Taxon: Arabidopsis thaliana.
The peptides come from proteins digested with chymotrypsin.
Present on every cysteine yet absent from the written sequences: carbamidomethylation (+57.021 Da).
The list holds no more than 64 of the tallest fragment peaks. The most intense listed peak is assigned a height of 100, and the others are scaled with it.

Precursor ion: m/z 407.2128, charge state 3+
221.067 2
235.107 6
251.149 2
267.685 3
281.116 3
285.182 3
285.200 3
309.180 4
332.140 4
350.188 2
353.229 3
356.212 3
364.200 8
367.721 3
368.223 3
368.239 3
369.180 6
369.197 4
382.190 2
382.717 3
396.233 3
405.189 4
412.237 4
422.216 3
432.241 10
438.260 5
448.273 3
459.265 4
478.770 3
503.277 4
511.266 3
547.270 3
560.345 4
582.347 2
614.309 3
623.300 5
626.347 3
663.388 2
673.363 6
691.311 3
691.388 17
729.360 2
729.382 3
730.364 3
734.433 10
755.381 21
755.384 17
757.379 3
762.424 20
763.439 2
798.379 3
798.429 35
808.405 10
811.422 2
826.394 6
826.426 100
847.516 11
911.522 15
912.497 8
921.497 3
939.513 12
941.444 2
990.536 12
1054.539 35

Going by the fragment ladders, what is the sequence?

Precursor neutral mass is 1218.617 Da (m/z 407.2128, charge state 3+).

In the b series, reading runs from the N-terminus and begins at a proton (1.007):
b? 432.241: +431.234 = residues left unassigned
b? 626.347: +194.106 = a gap consistent with P + P
b? 755.384: +129.037 = E
b? 826.426: +71.042 = A
b? 939.513: +113.087 = L/I
b? 1054.539: +115.026 = D
Taking water and the last b ion from MH+ leaves 147.07 = F

Reading, N- to C-terminus: [gap 431.234][gap 194.106]EALDF (unresolved stretches are given as masses). Each L may be isoleucine.

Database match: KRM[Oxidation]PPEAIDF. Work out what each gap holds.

431.234 = KRM[Oxidation] (calculated 431.231)
194.106 = PP (calculated 194.106)
Its calculated mass is 1218.607 Da, and the precursor gives 1218.617.

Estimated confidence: 99%
What each peak is: 281.116 is y2+; 368.239 is b3-CH4SO+; 369.197 is b6-H2O++; 432.241 is b3+; 626.347 is b5+; 691.388 is b6-CH4SO+; 755.384 is b6+; 762.424 is b7-CH4SO+; 798.429 is a7+; 826.426 is b7+; 911.522 is a8+; 921.497 is b8-H2O+; 939.513 is b8+; 990.536 is b9-CH4SO+; 1054.539 is b9+